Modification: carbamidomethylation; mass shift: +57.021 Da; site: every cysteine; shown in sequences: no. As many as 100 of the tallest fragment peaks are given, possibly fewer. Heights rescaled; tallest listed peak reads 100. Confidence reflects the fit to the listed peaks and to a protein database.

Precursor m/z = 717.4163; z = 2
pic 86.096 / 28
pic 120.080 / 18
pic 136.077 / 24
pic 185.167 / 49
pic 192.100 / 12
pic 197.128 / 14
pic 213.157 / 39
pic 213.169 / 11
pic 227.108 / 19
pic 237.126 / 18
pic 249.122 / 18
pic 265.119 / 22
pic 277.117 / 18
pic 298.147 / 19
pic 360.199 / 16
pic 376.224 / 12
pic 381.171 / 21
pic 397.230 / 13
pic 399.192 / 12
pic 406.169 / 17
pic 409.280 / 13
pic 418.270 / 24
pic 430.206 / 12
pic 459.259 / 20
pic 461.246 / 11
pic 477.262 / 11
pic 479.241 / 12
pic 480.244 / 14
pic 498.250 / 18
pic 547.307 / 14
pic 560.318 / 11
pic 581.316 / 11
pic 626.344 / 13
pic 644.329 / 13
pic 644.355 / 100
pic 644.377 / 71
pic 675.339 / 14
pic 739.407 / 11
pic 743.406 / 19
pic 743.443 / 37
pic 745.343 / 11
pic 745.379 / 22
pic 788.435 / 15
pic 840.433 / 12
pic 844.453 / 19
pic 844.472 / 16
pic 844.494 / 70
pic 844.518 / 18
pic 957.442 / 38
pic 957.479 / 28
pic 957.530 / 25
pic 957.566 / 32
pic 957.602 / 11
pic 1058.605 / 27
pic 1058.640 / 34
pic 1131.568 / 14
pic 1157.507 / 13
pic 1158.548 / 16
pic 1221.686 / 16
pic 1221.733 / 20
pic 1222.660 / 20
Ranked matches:
- LVYTLTVPEATVK (secure, 99%)
PTMs: none
Mass error: +0.2 ppm
Matched intensity: 36%
Backbone bonds with an ion: 8 of 12
Protein: Platelet-derived growth factor receptor alpha (PDGFRA, P16234)
Residues: 271-283
Organism: Homo sapiens
Neutral mass: 1432.818 Da
Matched peaks:
418.270: y4
547.307: y5
644.355: y6
743.443: y7
844.472: y8
957.566: y9
1058.605: y10
1221.686: y11
213.157: b2
376.224: b3
477.262: b4
626.344: y6-H2O
459.259: b4-H2O
185.167: a2
498.250: int PEATV
86.096: imm L/I
136.077: imm Y

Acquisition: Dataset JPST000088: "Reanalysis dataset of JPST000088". Species: Homo sapiens. Digestion enzyme: trypsin. The mass spectrometer was TripleTOF 5600.